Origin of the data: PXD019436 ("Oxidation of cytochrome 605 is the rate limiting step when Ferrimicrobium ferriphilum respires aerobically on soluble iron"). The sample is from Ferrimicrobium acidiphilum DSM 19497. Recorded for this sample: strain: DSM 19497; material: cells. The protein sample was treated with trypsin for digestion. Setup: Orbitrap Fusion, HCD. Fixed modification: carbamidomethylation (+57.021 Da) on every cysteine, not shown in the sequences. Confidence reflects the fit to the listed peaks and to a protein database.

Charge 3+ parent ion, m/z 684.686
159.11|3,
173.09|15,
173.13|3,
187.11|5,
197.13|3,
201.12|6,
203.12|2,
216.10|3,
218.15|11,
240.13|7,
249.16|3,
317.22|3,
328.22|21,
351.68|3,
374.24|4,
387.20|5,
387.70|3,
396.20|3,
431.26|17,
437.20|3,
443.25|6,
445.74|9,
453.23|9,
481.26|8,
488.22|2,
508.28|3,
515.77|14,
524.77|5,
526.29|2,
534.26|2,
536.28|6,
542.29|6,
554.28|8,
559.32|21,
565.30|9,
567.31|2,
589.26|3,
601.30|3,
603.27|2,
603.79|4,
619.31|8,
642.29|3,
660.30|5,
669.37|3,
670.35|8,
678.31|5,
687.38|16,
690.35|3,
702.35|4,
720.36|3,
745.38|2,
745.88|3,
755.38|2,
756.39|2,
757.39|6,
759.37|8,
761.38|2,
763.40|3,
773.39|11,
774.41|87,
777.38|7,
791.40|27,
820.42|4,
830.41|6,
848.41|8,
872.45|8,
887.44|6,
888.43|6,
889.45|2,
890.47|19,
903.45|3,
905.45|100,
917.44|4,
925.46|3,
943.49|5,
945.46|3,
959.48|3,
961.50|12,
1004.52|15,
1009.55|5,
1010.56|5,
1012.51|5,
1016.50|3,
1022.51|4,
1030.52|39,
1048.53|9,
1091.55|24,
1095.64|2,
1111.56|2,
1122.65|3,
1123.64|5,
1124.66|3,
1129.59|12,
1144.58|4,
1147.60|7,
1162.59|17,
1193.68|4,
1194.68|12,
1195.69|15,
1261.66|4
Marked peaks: 218.15 -> y2+ +AK, 317.22 -> y3+ +V, 159.11 -> y3++, 374.24 -> y4+ +G, 431.26 -> y5+ +G, 559.32 -> y6+ +Q, 687.38 -> y7+ +Q, 774.41 -> y8+ +S, 905.45 -> y9+ +M, 453.23 -> y9++, 1004.52 -> y10+ +V, 1091.55 -> y11+ +S, 1162.59 -> y12+ +A, 1261.66 -> y13+ +V, 201.12 -> b2+ +IS, 619.31 -> b6+, 720.36 -> b7+ +T, 791.40 -> b8+ +A, 890.47 -> b9+ +V, 961.50 -> b10+ +A, 1048.53 -> b11+ +S, 1147.60 -> b12+ +V, 542.29 -> y6-NH3+, 670.35 -> y7-NH3+, 757.39 -> y8-NH3+, 887.44 -> y9-H2O+, 888.43 -> y9-NH3+, 1144.58 -> y12-H2O+, 889.45 -> y18-NH3++, 240.13 -> b3-H2O+, 601.30 -> b6-H2O+, 702.35 -> b7-H2O+, 773.39 -> b8-H2O+, 872.45 -> b9-H2O+, 943.49 -> b10-H2O+, 1030.52 -> b11-H2O+, 1129.59 -> b12-H2O+, 173.13 -> a2+, 763.40 -> a8+, 173.09 -> TA internal, 187.11 -> SV internal, 216.10 -> SQ internal, 437.20 -> TYTA internal, 534.26 -> PTYTA internal
Peptide call: ISGPTYTAVASVMSQQGGVAK (prob. 0.99)
Mods: none
Chemical formula: C88H146N24O30S
Intensity explained: 68%
Taxon: Ferrimicrobium acidiphilum
Observed mass: 2051.036 Da
Order not shown by the fragments: I1-S2, G3-Y6, A20-K21